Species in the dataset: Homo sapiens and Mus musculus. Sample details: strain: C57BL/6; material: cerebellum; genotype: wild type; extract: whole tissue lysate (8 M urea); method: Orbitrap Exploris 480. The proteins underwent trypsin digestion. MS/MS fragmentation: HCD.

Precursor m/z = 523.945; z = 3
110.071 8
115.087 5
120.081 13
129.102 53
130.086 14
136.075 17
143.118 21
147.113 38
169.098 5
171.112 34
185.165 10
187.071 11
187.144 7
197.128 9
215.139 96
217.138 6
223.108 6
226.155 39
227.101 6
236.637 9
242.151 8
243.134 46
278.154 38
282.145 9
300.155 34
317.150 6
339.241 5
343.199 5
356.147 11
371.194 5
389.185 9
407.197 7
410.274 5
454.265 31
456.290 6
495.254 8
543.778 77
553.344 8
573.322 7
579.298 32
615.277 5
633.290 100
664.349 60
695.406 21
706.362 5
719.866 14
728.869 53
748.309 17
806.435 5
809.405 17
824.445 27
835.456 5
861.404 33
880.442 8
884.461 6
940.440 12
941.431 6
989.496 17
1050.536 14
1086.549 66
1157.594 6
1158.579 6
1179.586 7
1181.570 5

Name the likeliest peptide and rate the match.
IEGLAPKLDPEEMK (99%)

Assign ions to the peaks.
129.102,y1-H2O+
130.086,y1-NH3+
143.118,internal-GL-CO
147.113,y1+
169.098,internal-AP
171.112,internal-GL
187.071,internal-EG
215.139,a2+
226.155,internal-PK
227.101,internal-PE
242.151,internal-GLA
243.134,b2+
278.154,y2+
282.145,b3-H2O+
300.155,b3+
317.150,y5++
339.241,internal-PKL
356.147,internal-PEE
371.194,internal-EGLA
389.185,y3-H2O+
407.197,y3+
410.274,internal-LAPK
454.265,internal-PKLD
495.254,y8++
543.778,y9++
579.298,y10++
615.277,y5-H2O+
633.290,y5+
664.349,y12++
719.866,y13-H2O++
728.869,y13++
861.404,y7+
989.496,y8+
1086.549,y9+
1157.594,y10+

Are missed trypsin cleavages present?
It contains 1, located after K7.

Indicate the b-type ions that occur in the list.
b2 and b3.

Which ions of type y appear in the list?
y1, y2, y3, y5, y7, y8, y9, y10, y12 and y13.

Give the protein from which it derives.
Mitochondrial import receptor subunit TOM5 homolog (TOMM5, Q8N4H5, Homo sapiens), residues 4 to 17 (not unique: other genes encoding it, 1).